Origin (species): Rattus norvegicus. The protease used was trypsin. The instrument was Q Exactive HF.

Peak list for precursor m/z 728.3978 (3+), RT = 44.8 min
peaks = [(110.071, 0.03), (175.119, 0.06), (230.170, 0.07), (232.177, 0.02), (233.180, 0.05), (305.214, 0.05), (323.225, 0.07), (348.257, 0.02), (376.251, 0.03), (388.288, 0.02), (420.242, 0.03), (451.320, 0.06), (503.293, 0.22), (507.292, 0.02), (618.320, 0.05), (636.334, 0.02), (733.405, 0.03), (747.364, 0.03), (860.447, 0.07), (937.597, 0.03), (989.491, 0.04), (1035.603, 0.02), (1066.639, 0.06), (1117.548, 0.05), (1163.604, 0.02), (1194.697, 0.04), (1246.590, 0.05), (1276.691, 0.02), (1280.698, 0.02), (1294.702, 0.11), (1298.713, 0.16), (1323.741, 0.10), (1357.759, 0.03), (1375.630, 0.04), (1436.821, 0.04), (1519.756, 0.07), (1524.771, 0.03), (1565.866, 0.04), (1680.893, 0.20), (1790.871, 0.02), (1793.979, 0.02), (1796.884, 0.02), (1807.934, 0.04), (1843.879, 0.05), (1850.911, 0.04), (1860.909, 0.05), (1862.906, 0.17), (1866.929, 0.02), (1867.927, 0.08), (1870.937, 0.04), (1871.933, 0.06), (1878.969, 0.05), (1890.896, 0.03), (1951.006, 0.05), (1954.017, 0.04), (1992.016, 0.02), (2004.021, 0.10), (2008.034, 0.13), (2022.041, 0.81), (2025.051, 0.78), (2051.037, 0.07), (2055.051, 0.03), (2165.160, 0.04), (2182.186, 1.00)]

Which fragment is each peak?
y1 175.119
cleaved tag 305.214
a1 348.257
b1 376.251
y4 503.293
y5 618.320
y6 747.364
y7 860.447
b3 937.597
y8 989.491
b4 1066.639
y9 1117.548
b5 1194.697
y10 1246.590
b6 1323.741
y11 1375.630
b7 1436.821
b8 1565.866
b9 1680.893
b10 1793.979
y12 1807.934

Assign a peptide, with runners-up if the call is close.
(tmtpro)-AK(tmtpro)EEQELQ(deam)DIQSR (confident, 99%)